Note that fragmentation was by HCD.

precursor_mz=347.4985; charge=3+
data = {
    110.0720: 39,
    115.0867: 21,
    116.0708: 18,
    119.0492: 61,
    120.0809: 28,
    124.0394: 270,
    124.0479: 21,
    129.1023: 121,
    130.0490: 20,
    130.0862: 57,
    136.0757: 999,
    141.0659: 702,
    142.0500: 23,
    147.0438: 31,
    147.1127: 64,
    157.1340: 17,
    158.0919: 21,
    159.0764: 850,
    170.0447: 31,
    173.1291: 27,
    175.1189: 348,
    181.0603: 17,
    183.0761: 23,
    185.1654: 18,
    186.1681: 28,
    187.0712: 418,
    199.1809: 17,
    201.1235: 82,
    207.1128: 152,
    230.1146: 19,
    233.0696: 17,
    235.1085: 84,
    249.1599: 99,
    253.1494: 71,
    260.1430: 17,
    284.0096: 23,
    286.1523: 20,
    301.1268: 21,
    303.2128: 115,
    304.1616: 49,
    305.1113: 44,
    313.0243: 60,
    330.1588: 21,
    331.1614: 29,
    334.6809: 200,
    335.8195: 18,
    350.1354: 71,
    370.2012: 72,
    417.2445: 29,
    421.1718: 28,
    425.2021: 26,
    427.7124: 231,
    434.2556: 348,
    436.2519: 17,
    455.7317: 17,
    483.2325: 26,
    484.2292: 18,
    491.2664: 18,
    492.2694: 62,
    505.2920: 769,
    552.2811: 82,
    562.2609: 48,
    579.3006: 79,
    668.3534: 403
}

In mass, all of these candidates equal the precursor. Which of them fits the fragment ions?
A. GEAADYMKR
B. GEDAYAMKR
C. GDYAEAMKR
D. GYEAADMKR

(B)
How many b and y ions does each candidate match? 5 for A, 10 for B, 5 for C and 5 for D.

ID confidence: 0.99
Identified fragments: 136.0757 = immonium Y; 158.0919 = y1-NH3; 159.0764 = a2; 175.1189 = y1; 187.0712 = b2; 207.1128 = int AY-CO; 235.1085 = int AY; 253.1494 = y4²⁺; 260.1430 = int MK; 303.2128 = y2; 334.6809 = y5²⁺; 350.1354 = int DAY; 370.2012 = y6²⁺; 421.1718 = int DAYA; 427.7124 = y7²⁺; 434.2556 = y3; 483.2325 = y8-H2O²⁺; 505.2920 = y4; 668.3534 = y5